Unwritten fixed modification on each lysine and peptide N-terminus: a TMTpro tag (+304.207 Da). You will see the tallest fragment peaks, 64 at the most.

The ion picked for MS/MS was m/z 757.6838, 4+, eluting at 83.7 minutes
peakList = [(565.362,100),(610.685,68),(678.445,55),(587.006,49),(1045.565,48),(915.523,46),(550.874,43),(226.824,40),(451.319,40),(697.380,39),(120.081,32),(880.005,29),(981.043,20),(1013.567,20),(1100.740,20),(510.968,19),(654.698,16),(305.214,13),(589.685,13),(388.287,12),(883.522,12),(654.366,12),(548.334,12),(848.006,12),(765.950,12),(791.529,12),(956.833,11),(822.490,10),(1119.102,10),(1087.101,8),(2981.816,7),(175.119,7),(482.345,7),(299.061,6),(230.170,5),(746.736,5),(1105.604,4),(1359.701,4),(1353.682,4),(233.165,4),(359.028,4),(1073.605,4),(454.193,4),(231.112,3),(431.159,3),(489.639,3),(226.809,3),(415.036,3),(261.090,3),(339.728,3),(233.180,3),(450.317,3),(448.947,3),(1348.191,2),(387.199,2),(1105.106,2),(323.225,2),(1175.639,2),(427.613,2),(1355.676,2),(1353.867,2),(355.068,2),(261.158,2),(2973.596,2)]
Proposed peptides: {"KIIHPM[Oxidation]GEIDAMEFLINK": "99%"}
Modifications: oxidation on M6 | Calculated mass: 3026.7119 Da | Error: -1.9 ppm | Backbone bonds with an ion: 13 of 17 | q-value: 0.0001 | Neutral mass: 3026.706 Da | Order not shown by the fragments: K1-I3, P5-M6, G7-E8
Fragment matches: y1 at 451.32, y2 at 565.36, y3 at 678.45, y3^2+ at 339.73, y4 at 791.53, b3^2+ at 482.35, b4 at 1100.74, b4^2+ at 550.87, b6^3+ at 448.95, b8^2+ at 765.95, b8^3+ at 510.97, b9^2+ at 822.49, b10^2+ at 880.01, b10^3+ at 587.01, b11^2+ at 915.52, b11^3+ at 610.69, b12^2+ at 981.04, b12^3+ at 654.37, b13^2+ at 1045.57, b13^3+ at 697.38, b14^2+ at 1119.10, b15^2+ at 1175.64, y2-NH3 at 548.33, internal FL-CO at 233.17, internal ME at 261.09, internal FL at 261.16, internal PM[Oxidation]GE at 431.16, F immonium at 120.08, whole tag at 305.21, b12^3+ M+1 at 654.70

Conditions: Protease: trypsin. Mass spectrometer: Orbitrap Fusion Lumos.